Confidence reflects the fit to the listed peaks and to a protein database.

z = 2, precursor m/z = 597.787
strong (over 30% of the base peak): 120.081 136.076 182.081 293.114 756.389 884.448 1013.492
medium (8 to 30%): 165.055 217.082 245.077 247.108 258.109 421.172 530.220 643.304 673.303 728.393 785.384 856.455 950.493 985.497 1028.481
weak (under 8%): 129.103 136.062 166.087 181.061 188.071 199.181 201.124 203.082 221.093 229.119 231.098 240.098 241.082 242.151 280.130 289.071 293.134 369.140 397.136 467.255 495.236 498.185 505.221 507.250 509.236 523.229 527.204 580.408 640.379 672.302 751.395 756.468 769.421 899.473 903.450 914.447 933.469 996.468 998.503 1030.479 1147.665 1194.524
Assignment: DEERLLQEY [secure]
Formula: C51H79N13O20 | Calculated monoisotopic mass: 1193.5564 Da | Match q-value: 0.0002 | Protein match: SH3 and multiple ankyrin repeat domains protein 3 (SHANK3, Q9BYB0) | Residues: 144-152 | Species: Homo sapiens | Order taken from the database: D1-E2, E3-R4
Fragment annotation:
136.076 → Imm-Y
182.081 → y1
217.082 → a2
240.098 → internal-QE-H2O
242.151 → internal-LQ
245.077 → b2
258.109 → internal-QE
293.114 → y2-H2O
421.172 → y3-H2O
507.250 → b8^2
530.220 → b4
643.304 → b5
728.393 → a6
756.389 → b6
856.455 → a7
884.448 → b7
933.469 → y7-NH3
950.493 → y7
985.497 → a8
996.468 → b8-NH3
1013.492 → b8

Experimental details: Source species: Homo sapiens. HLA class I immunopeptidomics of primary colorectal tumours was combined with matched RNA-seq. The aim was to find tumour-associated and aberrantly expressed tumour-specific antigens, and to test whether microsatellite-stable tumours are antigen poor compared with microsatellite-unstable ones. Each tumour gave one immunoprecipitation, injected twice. No protease step here; the peptides were measured undigested. Acquired on Orbitrap Ascend.